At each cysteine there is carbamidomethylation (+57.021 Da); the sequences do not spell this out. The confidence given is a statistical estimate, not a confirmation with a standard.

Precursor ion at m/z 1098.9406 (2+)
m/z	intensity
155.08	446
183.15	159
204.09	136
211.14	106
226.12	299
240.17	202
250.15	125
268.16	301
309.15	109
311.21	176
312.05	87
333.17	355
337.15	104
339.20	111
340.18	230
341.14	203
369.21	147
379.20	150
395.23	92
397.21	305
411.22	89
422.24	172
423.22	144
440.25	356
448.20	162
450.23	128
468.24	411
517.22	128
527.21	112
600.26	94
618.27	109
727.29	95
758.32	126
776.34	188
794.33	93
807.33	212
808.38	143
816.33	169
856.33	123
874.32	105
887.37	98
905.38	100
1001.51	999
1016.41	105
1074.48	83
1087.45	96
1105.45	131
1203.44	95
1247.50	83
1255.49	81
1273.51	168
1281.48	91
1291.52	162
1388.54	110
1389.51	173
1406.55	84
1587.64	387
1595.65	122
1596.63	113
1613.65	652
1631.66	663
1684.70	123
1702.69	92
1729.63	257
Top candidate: GPLEAPQDGEAEEGTTS(ph)DGEK (confidence 90%) / GPLEAPQDGEAEEGTT(ph)SDGEK (confidence 5%)
Same sequence; the site is what is uncertain.
Mods: phosphorylation on S17
Molecular formula: C85H134N23O43P
Precursor error: -3.5 ppm
Bond coverage: 9 of 20
Assigned peaks (first sequence):
mz,ion
1631.66,y16-H3PO4
155.08,b2
468.24,b5
440.25,a5
333.17,y3
397.21,b4
268.16,b3
226.12,int. PQ
1729.63,y16
340.18,int. PLE
341.14,int. PQD
240.17,a3
776.34,y8-H3PO4
1389.51,y13
816.33,y16-H3PO4(2+)
1291.52,y13-H3PO4
448.20,y4
183.15,int. PL-CO
379.20,b4-H2O
369.21,a4
808.38,b8
1105.45,y11-H3PO4
517.22,y5-H3PO4
450.23,b5-H2O
250.15,b3-H2O
527.21,int. PQDGE
618.27,y6-H3PO4
211.14,int. PL
874.32,y8
905.38,y9-H3PO4
1203.44,y11
1702.69,y17-H3PO4
411.22,int. PLEA
1406.55,y14-H3PO4

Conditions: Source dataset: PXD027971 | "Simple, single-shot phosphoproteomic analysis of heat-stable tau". The study's record names Macaca mulatta and Rattus norvegicus. The peptides come from proteins digested with trypsin. The mass spectrometer was Q Exactive.